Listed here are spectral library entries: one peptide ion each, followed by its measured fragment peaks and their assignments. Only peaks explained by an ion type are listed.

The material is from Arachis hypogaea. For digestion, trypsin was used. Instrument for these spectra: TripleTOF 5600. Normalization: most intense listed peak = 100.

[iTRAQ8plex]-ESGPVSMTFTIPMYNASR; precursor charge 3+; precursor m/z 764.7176
(136.074,35) "Imm-Y"
(158.091,12) "y1-NH3"
(175.122,16) "y1"
(245.119,13) "y2-NH3"
(262.150,29) "y2"
(305.209,20) "intact tag"
(434.251,32) "b1"
(521.283,16) "b2"
(560.296,19) "b3-H2O"
(578.308,18) "b3"
(610.289,16) "y5"
(774.424,47) "b5"
(821.369,13) "y7-NH3"
(838.371,100) "y7"
(843.463,37) "b6-H2O"
(861.459,12) "b6"
(974.509,24) "b7-H2O"
(1052.533,18) "y9"
(1075.534,21) "b8-H2O"
(1323.646,14) "b10-H2O"
Estimated confidence: confident

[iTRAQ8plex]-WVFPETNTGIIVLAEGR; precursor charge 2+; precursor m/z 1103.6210
(232.138,19) "y2"
(432.221,8) "y4"
(491.287,81) "b1"
(545.299,8) "y5"
(562.375,17) "a2"
(590.354,85) "b2"
(644.382,8) "y6"
(709.447,12) "a3"
(737.418,52) "b3"
(757.459,9) "y7"
(927.566,9) "y9"
(1243.703,16) "y12"
(1469.807,100) "y14"
Estimated confidence: confident

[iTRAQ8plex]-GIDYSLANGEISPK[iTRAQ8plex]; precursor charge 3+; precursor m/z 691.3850
(136.075,98) "Imm-Y"
(362.230,51) "b1"
(447.320,32) "a2"
(451.322,37) "y1"
(475.321,66) "b2"
(548.372,100) "y2"
(590.335,87) "b3"
(753.399,77) "b4"
(822.428,40) "b5-H2O"
(953.535,60) "b6"
(1024.566,39) "b7"
Estimated confidence: confident

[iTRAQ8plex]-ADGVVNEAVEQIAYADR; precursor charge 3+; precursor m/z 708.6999
(136.075,35) "Imm-Y"
(175.120,47) "y1"
(214.117,13) "internal VN"
(226.083,19) "internal NE-H2O"
(244.094,30) "internal NE"
(258.109,13) "internal EQ"
(273.121,13) "y2-NH3"
(305.210,15) "intact tag"
(344.159,43) "y3-NH3"
(361.184,15) "y3"
(376.248,26) "b1"
(491.277,57) "b2"
(524.246,35) "y4"
(548.295,58) "b3"
(595.291,62) "y5"
(619.368,30) "a4"
(647.363,100) "b4"
(746.431,65) "b5"
(836.433,33) "y7"
(860.474,28) "b6"
(965.473,45) "y8"
(989.521,31) "b7"
(1060.555,18) "b8"
(1064.542,17) "y9"
(1135.562,10) "y10"
Estimated confidence: confident

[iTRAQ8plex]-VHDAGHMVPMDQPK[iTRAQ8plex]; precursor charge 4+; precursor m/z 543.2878
(110.069,100) "Imm-H"
(274.687,16) "y2++"
(305.210,67) "intact tag"
(404.276,23) "b1"
(451.314,86) "y1"
(541.334,9) "b2"
(548.371,43) "y2"
(656.360,16) "b3"
(727.396,14) "b4"
(784.422,43) "b5"
(893.480,49) "a6"
(921.485,65) "b6"
(1052.517,15) "b7"
(1151.571,19) "b8"
Estimated confidence: confident